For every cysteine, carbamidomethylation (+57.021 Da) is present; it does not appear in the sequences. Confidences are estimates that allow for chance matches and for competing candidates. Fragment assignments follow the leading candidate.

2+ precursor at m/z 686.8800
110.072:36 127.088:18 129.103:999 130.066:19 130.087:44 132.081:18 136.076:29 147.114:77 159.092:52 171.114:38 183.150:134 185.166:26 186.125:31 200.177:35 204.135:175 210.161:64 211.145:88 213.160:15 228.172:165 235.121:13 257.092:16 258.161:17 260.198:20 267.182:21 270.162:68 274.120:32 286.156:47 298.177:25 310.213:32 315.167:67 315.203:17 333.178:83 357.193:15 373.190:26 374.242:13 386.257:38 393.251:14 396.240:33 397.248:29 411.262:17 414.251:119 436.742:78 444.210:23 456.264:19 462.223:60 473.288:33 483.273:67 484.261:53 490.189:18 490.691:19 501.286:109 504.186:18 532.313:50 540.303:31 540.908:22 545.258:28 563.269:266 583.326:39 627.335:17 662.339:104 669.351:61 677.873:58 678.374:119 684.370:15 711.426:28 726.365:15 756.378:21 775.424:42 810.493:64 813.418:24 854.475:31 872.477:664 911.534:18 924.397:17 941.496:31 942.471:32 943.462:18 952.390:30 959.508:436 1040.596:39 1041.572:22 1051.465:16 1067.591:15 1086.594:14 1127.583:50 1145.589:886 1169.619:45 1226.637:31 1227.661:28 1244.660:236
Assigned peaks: 129.103 = y1-H2O, 130.087 = y1-NH3, 147.114 = y1, 159.092 = Imm-W, 185.166 = int. LV-CO, 186.125 = y2-H2O, 200.177 = a2, 204.135 = y2, 210.161 = b2-H2O, 211.145 = b2-NH3, 213.160 = int. LV, 228.172 = b2, 258.161 = int. VW-CO, 274.120 = int. WS, 286.156 = int. VW, 298.177 = int. SPL, 310.213 = int. PLV, 315.167 = y3-H2O, 333.178 = y3, 373.190 = int. VWS, 386.257 = a3, 396.240 = b3-H2O, 397.248 = int. SPLV, 411.262 = int. PLVT, 414.251 = b3, 436.742 = y8^2, 444.210 = y4-H2O, 462.223 = y4, 473.288 = a4, 483.273 = b4-H2O, 484.261 = b4-NH3, 501.286 = b4, 540.303 = int. PLVTE, 545.258 = y5-H2O, 563.269 = y5, 662.339 = y6, 669.351 = int. PLVTEE, 677.873 = p-H2O^2, 678.374 = p-NH3^2, 711.426 = b6, 775.424 = y7, 810.493 = b7, 872.477 = y8, 911.534 = b8, 941.496 = y9-H2O, 959.508 = y9, 1127.583 = y10-H2O, 1145.589 = y10, 1169.619 = b10, 1226.637 = b11, 1244.660 = y11
Top hit: KVWSPLVTEEGK
ID confidence: firm
Formula: C63H101N15O19
Mass error: +4.1 ppm
From protein: PDZ and LIM domain protein 1 (PDLIM1, O00151)
Taxon: Homo sapiens
Observed mass: 1371.745 Da
Stretches of unproven order: none

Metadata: Sample origin: Homo sapiens. Note that fragmentation was by HCD.